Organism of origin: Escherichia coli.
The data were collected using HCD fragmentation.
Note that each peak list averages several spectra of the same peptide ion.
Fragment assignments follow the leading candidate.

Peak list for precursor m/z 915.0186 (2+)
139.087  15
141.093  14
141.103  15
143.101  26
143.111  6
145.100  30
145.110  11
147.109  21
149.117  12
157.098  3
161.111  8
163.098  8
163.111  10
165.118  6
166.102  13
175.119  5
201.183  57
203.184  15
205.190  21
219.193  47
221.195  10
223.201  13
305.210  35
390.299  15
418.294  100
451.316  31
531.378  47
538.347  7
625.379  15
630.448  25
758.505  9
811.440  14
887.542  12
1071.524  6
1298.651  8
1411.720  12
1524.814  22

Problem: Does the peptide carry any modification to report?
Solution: Yes, the peptide is modified: an iTRAQ 8-plex tag on the N-terminus and an iTRAQ 8-plex tag on K11.

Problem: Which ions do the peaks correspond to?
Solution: {"451.32": "y(1)", "538.35": "y(2)", "625.38": "y(3)", "811.44": "y(5)", "1071.52": "y(7)", "1298.65": "y(9)", "418.29": "b(1)", "531.38": "b(2)", "630.45": "b(3)", "758.51": "b(4)", "887.54": "b(5)", "390.30": "a(1)", "305.21": "whole tag"}

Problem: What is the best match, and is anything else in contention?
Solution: [+304.2054]-IIVQEMGESSK[+304.2054]
Posterior probability: 99%
Close rivals: nothing close